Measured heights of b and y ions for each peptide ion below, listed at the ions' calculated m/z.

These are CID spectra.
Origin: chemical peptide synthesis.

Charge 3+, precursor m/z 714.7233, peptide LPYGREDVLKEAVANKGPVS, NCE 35
```text
  205.12 <26> [y2]
  211.14 <29> [b2]
  244.15 <50> [y5++]
  294.17 <28> [b5++]
  301.17 <27> [y6++]
  302.17 <171> [y3]
  359.19 <186> [y4]
  374.21 <52> [b3]
  416.20 <116> [b7++]
  421.74 <12> [y9++]
  431.23 <66> [b4]
  465.74 <111> [b8++]
  486.26 <124> [y10++]
  487.29 <251> [y5]
  522.28 <273> [b9++]
  550.31 <539> [y11++]
  586.33 <1006> [b10++]
  587.33 <236> [b5]
  601.33 <716> [y6]
  606.85 <278> [y12++]
  650.85 <1579> [b11++]
  656.39 <699> [y13++]
  672.37 <1605> [y7]
  686.37 <9999> [b12++]
  735.90 <1770> [b13++]
  771.42 <1808> [b14++]
  771.44 <1808> [y8]
  778.42 <96> [y15++]
  828.44 <482> [b15++]
  831.40 <868> [b7]
  842.47 <1124> [y9]
  856.47 <318> [y16++]
  884.98 <318> [y17++]
  892.49 <1118> [b16++]
  921.00 <546> [b17++]
  930.47 <820> [b8]
  966.51 <330> [y18++]
  971.52 <1252> [y10]
  1015.04 <69> [y19++]
  1019.06 <299> [b19++]
  1043.55 <1656> [b9]
  1099.61 <148> [y11]
  1171.65 <235> [b10]
  1212.69 <47> [y12]
  1300.69 <21> [b11]
  1371.73 <16> [b12]
  1470.80 <14> [b13]
```

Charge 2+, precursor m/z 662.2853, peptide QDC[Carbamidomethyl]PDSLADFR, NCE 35
```text
  244.09 <695> [b2]
  311.17 <36> [y5++]
  322.19 <5986> [y2]
  404.12 <2020> [b3]
  437.21 <3496> [y3]
  460.73 <2751> [y8++]
  501.18 <61> [b4]
  508.25 <5746> [y4]
  540.74 <3398> [y9++]
  598.26 <626> [y10++]
  616.20 <597> [b5]
  621.34 <2517> [y5]
  703.24 <105> [b6]
  708.37 <2234> [y6]
  816.32 <391> [b7]
  823.39 <540> [y7]
  887.36 <400> [b8]
  920.45 <9999> [y8]
  1002.38 <2602> [b9]
  1080.48 <1964> [y9]
  1149.45 <239> [b10]
  1195.50 <185> [y10]
```

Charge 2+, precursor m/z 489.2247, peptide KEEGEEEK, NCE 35
```text
  258.14 <1623> [b2]
  276.16 <2427> [y2]
  387.19 <1520> [b3]
  405.20 <518> [y3]
  591.26 <2595> [y5]
  702.29 <6557> [b6]
  720.30 <5190> [y6]
  831.34 <848> [b7]
  849.35 <9999> [y7]
```

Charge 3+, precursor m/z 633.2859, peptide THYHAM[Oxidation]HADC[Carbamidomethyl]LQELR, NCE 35
```text
  209.13 <53> [y3++]
  239.11 <729> [b2]
  270.12 <141> [b4++]
  273.16 <120> [y4++]
  288.20 <789> [y2]
  329.70 <59> [y5++]
  379.16 <106> [b6++]
  402.18 <906> [b3]
  417.25 <186> [y3]
  447.69 <482> [b7++]
  467.23 <47> [y7++]
  483.21 <559> [b8++]
  502.75 <91> [y8++]
  539.24 <418> [b4]
  540.72 <2942> [b9++]
  545.30 <598> [y4]
  571.27 <406> [y9++]
  610.27 <321> [b5]
  620.73 <679> [b10++]
  658.39 <259> [y5]
  677.28 <251> [b11++]
  680.31 <9999> [y11++]
  741.31 <241> [b12++]
  748.84 <1467> [y12++]
  757.31 <236> [b6]
  805.83 <938> [b13++]
  818.42 <763> [y6]
  830.37 <3899> [y13++]
  862.37 <242> [b14++]
  894.37 <286> [b7]
  898.90 <92> [y14++]
  933.45 <974> [y7]
  965.40 <139> [b8]
  1004.48 <361> [y8]
  1080.43 <207> [b9]
  1141.54 <71> [y9]
  1240.46 <22> [b10]
  1288.58 <48> [y10]
  1359.61 <72> [y11]
```

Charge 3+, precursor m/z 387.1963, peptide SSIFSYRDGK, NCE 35
```text
  147.11 <993> [y1]
  160.08 <14> [y3++]
  175.07 <3142> [b2]
  204.13 <1521> [y2]
  238.13 <211> [y4++]
  288.16 <1540> [b3]
  319.67 <258> [y5++]
  363.18 <954> [y6++]
  421.21 <193> [b7++]
  435.22 <254> [b4]
  436.72 <4533> [y7++]
  475.26 <372> [y4]
  478.73 <569> [b8++]
  493.26 <9999> [y8++]
  507.24 <349> [b9++]
  522.26 <3147> [b5]
  536.77 <2373> [y9++]
  638.33 <27> [y5]
  685.32 <26> [b6]
  725.36 <97> [y6]
  841.42 <3> [b7]
  872.43 <21> [y7]
```

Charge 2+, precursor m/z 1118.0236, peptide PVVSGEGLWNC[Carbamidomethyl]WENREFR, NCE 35
```text
  322.19 <699> [y2]
  383.23 <203> [b4]
  440.25 <118> [b5]
  451.23 <679> [y3]
  569.29 <515> [b6]
  607.33 <210> [y4]
  626.31 <219> [b7]
  655.79 <93> [y9++]
  721.37 <2097> [y5]
  739.40 <543> [b8]
  748.83 <164> [y10++]
  805.37 <217> [y11++]
  833.88 <9999> [y12++]
  850.42 <184> [y6]
  898.40 <504> [y13++]
  925.48 <700> [b9]
  926.91 <703> [y14++]
  957.43 <242> [b16++]
  1036.50 <466> [y7]
  1039.52 <595> [b10]
  1069.50 <616> [y17++]
  1196.53 <331> [y8]
  1199.55 <132> [b11]
  1310.57 <280> [y9]
  1385.63 <132> [b12]
  1496.65 <308> [y10]
  1514.67 <640> [b13]
  1609.73 <106> [y11]
  1628.72 <104> [b14]
  1666.75 <171> [y12]
  1784.82 <337> [b15]
  1795.80 <44> [y13]
  1852.82 <57> [y14]
  1913.86 <1260> [b16]
  1939.85 <15> [y15]
```

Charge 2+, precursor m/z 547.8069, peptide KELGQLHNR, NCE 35
```text
  175.12 <433> [y1]
  258.14 <320> [b2]
  270.16 <189> [y4++]
  289.16 <410> [y2]
  334.19 <425> [y5++]
  335.20 <264> [b6++]
  362.70 <211> [y6++]
  371.23 <283> [b3]
  419.24 <901> [y7++]
  426.22 <1203> [y3]
  428.25 <376> [b4]
  460.75 <373> [b8++]
  483.76 <2079> [y8++]
  539.30 <9999> [y4]
  556.31 <228> [b5]
  667.36 <969> [y5]
  669.39 <430> [b6]
  724.38 <1709> [y6]
  806.45 <464> [b7]
  837.47 <2470> [y7]
  920.49 <422> [b8]
  966.51 <1498> [y8]
```

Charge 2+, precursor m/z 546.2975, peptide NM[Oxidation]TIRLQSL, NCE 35
```text
  219.13 <5200> [y2]
  262.09 <5253> [b2]
  347.19 <1105> [y3]
  363.13 <1130> [b3]
  365.23 <37> [y6++]
  373.20 <226> [b6++]
  437.23 <6991> [b7++]
  460.28 <1377> [y4]
  476.22 <980> [b4]
  480.75 <9999> [b8++]
  489.28 <1822> [y8++]
  616.38 <5034> [y5]
  632.32 <3029> [b5]
  729.46 <3020> [y6]
  745.40 <3486> [b6]
  830.51 <9618> [y7]
  873.46 <8993> [b7]
  960.49 <379> [b8]
  977.54 <47> [y8]
```